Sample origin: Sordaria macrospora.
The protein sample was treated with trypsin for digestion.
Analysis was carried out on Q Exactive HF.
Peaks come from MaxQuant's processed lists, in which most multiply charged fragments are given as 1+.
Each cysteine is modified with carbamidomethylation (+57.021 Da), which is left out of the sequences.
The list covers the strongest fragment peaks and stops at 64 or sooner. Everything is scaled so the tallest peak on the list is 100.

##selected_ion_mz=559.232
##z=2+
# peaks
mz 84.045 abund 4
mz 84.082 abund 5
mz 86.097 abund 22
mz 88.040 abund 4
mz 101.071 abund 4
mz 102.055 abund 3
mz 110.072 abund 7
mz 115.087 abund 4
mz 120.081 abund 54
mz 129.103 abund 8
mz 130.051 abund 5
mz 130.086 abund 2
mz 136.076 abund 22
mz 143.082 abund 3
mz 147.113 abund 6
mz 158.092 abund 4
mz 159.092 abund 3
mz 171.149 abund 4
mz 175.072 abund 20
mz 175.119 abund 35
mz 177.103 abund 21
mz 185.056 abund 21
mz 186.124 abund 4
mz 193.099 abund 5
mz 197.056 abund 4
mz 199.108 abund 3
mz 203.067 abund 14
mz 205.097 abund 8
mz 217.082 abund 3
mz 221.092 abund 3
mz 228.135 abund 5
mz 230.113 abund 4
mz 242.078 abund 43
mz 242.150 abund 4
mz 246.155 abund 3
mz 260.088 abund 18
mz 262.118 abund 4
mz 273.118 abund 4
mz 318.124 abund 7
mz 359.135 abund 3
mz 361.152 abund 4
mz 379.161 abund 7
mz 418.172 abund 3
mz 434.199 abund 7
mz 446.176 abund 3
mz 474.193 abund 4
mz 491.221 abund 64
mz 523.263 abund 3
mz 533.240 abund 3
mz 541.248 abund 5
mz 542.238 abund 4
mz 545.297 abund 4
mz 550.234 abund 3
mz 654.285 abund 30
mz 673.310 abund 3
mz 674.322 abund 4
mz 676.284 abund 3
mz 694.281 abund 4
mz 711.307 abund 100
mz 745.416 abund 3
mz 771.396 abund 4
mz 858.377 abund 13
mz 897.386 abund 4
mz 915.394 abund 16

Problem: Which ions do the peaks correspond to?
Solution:
m/z 175.119: y1
m/z 434.199: y4
m/z 491.221: y5
m/z 654.285: y6
m/z 711.307: y7
m/z 858.377: y8
m/z 915.394: y9
m/z 203.067: b2
m/z 260.088: b3
m/z 158.092: y1-17
m/z 273.118: y2-17
m/z 474.193: y5-17
m/z 694.281: y7-17
m/z 897.386: y9-18
m/z 185.056: b2-18
m/z 242.078: b3-18
m/z 88.040: a1
m/z 175.072: a2
m/z 177.103: int. GF-28
m/z 193.099: int. GY-28
m/z 205.097: int. GF
m/z 221.092: int. GY
m/z 262.118: int. GFG
m/z 120.081: immonium F
m/z 136.076: immonium Y

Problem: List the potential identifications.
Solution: DSGFGYGGSDR - high, 99%

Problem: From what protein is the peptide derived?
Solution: Uncharacterized protein (SMACR_08935, A0A8S8ZPW9), residues 254 to 264.

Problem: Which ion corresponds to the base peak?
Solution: m/z: 711.307 | Ion: y7 | Description: the last 7 residues (GYGGSDR), charge 1+